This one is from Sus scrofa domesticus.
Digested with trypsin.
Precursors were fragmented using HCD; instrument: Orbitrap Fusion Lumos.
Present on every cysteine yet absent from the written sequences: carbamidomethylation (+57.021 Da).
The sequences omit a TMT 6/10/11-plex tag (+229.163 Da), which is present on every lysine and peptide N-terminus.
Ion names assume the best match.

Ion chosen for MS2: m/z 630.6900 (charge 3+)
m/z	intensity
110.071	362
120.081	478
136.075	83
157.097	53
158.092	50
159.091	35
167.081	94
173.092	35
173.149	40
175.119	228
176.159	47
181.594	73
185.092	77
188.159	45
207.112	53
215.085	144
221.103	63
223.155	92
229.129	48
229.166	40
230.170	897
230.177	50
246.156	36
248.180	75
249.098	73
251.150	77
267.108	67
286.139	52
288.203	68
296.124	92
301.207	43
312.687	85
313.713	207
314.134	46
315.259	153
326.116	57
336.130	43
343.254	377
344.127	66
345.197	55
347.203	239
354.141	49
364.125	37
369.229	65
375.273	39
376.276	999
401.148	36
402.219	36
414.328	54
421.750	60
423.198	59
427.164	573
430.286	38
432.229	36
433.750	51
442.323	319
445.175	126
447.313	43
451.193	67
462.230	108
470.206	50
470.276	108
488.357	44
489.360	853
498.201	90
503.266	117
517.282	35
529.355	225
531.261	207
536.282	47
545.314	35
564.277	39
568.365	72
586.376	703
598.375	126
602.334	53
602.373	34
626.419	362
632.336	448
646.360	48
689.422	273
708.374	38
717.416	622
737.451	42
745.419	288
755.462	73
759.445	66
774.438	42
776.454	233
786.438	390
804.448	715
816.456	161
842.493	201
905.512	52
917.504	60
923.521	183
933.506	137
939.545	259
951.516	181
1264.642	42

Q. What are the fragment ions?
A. imm H (110.07), imm F (120.08), internal PS-CO (157.10), internal PS-H2O (167.08), internal PS (185.09), internal HL-CO (223.16), cleaved tag (230.17), internal EH-H2O (249.10), internal HL (251.15), internal EH (267.11), internal PSE-H2O (296.12), y3++ (313.71), internal PSE (314.13), a1+ (315.26), internal SEH-H2O (336.13), b1+ (343.25), internal SEH (354.14), y4-H2O++ (369.23), y1+ (376.28), a2+ (414.33), y5++ (421.75), b2+ (442.32), internal PSEH (451.19), y6++ (470.28), y2+ (489.36), b3+ (529.36), internal PSEHL (564.28), b4-H2O+ (568.37), b4+ (586.38), y3+ (626.42), a5+ (689.42), b5+ (717.42), y4-H2O+ (737.45), y4+ (755.46), a6+ (776.45), b6-H2O+ (786.44), b6+ (804.45), y5+ (842.49), a7+ (923.52), b7-H2O+ (933.51), y6+ (939.55), b7+ (951.52), b10+ (1264.64)

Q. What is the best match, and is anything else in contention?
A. LVSGMSFPSEHLK (99%)